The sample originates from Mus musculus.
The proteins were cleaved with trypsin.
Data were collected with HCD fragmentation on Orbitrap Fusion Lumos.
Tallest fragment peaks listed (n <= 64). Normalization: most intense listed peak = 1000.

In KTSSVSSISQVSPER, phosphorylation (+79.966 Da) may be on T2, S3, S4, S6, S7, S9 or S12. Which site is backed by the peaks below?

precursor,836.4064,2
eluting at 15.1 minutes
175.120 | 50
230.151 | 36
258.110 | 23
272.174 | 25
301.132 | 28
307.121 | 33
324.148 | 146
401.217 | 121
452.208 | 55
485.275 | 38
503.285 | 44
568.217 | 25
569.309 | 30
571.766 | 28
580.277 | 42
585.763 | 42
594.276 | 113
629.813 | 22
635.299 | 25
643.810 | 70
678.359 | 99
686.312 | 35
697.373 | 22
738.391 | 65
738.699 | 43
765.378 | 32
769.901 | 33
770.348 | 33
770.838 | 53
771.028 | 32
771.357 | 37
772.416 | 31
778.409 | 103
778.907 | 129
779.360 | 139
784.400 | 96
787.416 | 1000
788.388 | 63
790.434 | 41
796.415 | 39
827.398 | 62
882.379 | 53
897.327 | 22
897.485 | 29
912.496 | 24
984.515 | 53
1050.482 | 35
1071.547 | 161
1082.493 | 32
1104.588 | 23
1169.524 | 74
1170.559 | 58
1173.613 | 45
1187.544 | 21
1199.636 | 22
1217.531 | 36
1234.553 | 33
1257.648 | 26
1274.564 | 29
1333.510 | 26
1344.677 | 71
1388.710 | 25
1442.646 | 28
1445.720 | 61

y(4) at 568.217 and b(11) at 1104.588 can be explained by S12 but not by S9. Supporting ion data: y(4) at 568.217, b(8) at 790.434 and y(7) at 882.379. Fit: S12, not S7. b(8) at 790.434, y(7) at 882.379 and y(9) at 1082.493 can be matched with the modification on S12, but not with it on S6. Assigned site S12: KTSSVSSISQVS(ph)PER.

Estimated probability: 0.99
Peak labels:
787.416 → prec-H3PO4(2+)
1071.547 → y(10)-H3PO4
401.217 → y(3)
784.400 → y(7)-H3PO4
1169.524 → y(10)
1344.677 → y(13)-H3PO4
827.398 → prec-H2O(2+)
1445.720 → y(14)-H3PO4
882.379 → y(7)
984.515 → y(9)-H3PO4
175.120 → y(1)
1173.613 → b(12)-H3PO4
503.285 → b(5)
790.434 → b(8)
485.275 → b(5)-H2O
230.151 → b(2)
1082.493 → y(9)
569.309 → y(5)-H3PO4
897.485 → y(8)-H3PO4
1257.648 → y(12)-H3PO4
568.217 → y(4)
1104.588 → b(11)
697.373 → y(6)-H3PO4